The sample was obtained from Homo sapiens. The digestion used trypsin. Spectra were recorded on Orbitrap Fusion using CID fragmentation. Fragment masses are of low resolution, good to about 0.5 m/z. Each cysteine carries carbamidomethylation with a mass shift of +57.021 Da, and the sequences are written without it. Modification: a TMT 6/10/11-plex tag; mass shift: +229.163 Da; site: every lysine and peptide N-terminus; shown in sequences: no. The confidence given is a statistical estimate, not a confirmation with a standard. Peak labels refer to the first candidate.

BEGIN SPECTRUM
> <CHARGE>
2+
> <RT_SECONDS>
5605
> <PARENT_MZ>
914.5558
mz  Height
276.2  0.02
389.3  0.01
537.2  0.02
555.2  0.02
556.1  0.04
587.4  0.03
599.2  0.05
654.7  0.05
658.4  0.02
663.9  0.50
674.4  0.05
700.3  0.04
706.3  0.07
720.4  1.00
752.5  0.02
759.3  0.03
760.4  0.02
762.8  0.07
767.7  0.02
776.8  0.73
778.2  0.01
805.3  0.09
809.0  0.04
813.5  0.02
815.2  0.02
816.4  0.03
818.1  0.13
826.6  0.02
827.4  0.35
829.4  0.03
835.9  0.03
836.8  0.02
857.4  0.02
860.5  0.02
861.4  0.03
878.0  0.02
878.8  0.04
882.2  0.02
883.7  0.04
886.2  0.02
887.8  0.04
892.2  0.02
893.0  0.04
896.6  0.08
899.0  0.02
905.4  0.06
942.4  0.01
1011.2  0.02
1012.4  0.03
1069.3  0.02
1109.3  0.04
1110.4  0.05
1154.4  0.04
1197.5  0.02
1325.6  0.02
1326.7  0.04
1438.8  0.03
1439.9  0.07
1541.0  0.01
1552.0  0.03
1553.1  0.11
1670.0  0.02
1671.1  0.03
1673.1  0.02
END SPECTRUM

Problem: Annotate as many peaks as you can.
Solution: 674.4 y6, 886.2 y8 +PD, 700.3 b2 +LK, 829.4 b3 +E, 1154.4 b6 +LPD, 827.4 b11++, 1110.4 y10-H2O, 1326.7 a8, 905.4 precursor-H2O++

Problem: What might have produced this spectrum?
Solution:
* LKELPDTVGELR (very likely)